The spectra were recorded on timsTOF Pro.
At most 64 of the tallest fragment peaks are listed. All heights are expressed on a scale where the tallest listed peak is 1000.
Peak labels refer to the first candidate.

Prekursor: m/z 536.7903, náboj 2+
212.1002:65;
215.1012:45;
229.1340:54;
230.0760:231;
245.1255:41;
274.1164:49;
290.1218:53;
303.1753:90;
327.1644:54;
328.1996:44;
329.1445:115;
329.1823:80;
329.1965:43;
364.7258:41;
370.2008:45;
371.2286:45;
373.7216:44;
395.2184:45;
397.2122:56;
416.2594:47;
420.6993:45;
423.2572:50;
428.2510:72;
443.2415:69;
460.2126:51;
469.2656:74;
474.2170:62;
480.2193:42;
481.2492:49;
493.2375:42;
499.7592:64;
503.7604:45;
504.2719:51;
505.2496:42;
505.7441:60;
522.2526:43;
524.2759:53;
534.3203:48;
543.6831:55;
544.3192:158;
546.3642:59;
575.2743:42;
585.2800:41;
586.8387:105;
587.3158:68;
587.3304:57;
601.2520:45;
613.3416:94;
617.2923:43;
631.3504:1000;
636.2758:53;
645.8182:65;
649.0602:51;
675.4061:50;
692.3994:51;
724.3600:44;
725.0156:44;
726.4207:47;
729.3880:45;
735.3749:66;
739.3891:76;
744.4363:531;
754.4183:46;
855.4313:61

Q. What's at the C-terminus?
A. Arginine, symbol R.

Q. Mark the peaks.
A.
230.08 → b2
303.18 → y2
329.14 → b3
329.18 → int. ISQ
416.26 → y3
428.25 → int. VISQ
544.32 → y4
613.34 → y5-H2O
631.35 → y5
726.42 → y6-H2O
744.44 → y6

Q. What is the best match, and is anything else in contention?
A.
- DNVISQIQR (prob. 99%)